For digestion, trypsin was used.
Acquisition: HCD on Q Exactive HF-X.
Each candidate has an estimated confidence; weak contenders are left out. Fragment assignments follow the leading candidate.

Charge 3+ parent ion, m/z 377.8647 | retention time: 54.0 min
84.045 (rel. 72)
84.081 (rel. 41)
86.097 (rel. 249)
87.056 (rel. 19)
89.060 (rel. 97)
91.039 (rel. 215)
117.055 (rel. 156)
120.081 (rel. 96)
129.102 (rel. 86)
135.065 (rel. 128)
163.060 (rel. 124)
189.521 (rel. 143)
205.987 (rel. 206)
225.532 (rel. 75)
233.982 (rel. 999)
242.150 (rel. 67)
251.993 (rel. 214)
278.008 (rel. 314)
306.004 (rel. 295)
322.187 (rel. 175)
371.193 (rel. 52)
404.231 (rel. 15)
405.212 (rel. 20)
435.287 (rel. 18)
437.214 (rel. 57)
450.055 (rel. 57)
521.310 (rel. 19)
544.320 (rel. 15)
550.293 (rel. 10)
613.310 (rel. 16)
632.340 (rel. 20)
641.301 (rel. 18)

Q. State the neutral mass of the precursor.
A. The m/z less the proton mass (1.00728), all multiplied by 3, is 1130.572 Da.

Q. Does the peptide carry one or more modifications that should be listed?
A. No, none to report.

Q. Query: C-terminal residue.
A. Arginine (R).

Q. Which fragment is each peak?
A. 322.187 = y2, 437.214 = y3, 550.293 = y4, 242.150 = b2, 371.193 = b3, 84.045 = imm E-H2O, 86.097 = imm L/I, 87.056 = imm N, 120.081 = imm F

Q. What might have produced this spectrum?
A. LQEPNLDFR
Match confidence: high, 99%

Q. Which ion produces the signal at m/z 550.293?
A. mz=550.293; ion=y4; description=the last 4 residues (LDFR), charge 1+

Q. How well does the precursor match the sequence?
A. The expected m/z is 377.8646, making the error +0.2 ppm.

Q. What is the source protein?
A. MKIAA0225 protein (Nup205, Q6ZQG1), residues 1996 to 2004.